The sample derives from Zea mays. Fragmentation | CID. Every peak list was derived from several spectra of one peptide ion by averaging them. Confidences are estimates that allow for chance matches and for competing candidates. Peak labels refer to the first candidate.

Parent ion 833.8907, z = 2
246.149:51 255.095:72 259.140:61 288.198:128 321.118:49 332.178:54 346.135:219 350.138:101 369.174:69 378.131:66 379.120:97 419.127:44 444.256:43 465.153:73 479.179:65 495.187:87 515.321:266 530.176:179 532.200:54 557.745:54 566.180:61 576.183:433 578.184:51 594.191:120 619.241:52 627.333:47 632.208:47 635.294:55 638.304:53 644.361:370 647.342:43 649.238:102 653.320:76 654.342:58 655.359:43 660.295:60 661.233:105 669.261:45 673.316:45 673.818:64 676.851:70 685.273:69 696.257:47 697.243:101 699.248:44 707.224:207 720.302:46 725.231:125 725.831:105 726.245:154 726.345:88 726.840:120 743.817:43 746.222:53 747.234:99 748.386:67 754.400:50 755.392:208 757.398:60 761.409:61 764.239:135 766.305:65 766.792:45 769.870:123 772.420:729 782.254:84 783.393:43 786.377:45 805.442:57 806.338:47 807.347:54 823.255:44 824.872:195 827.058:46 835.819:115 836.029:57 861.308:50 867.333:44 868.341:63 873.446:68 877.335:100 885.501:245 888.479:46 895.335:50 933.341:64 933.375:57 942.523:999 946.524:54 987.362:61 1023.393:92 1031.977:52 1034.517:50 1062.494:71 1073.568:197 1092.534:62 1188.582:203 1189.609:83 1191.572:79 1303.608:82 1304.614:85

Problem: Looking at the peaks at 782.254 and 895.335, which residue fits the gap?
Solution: The spacing comes out at 113.081. That corresponds to leucine or isoleucine (L/I), residue mass 113.084.

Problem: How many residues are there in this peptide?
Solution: 14 residues long.

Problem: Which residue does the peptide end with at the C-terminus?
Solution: Arginine, symbol R.

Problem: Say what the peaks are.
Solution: 288.20 y2, 515.32 y4, 644.36 y5, 772.42 y6, 885.50 y7, 942.52 y8, 1073.57 y9, 1188.58 y10, 1303.61 y11, 594.19 b5, 725.23 b6, 782.25 b7, 895.34 b8, 1023.39 b9, 627.33 y5-NH3, 754.40 y6-H2O, 755.39 y6-NH3, 346.14 b3-H2O, 576.18 b5-H2O, 707.22 b6-H2O, 764.24 b7-H2O, 877.34 b8-H2O, 697.24 a6, 867.33 a8, 824.87 p-H2O²⁺, 465.15 internal SFDD, 1304.61 y11+i

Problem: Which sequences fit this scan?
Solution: ESFDDMGLQENLLR [confident, 99%]

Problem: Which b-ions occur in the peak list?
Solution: b5, b6, b7, b8 and b9.

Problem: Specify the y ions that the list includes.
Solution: y2, y4, y5, y6, y7, y8, y9, y10 and y11.

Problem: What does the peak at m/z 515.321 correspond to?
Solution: Peak at m/z 515.321, assigned y4: the last 4 residues (NLLR), charge 1+.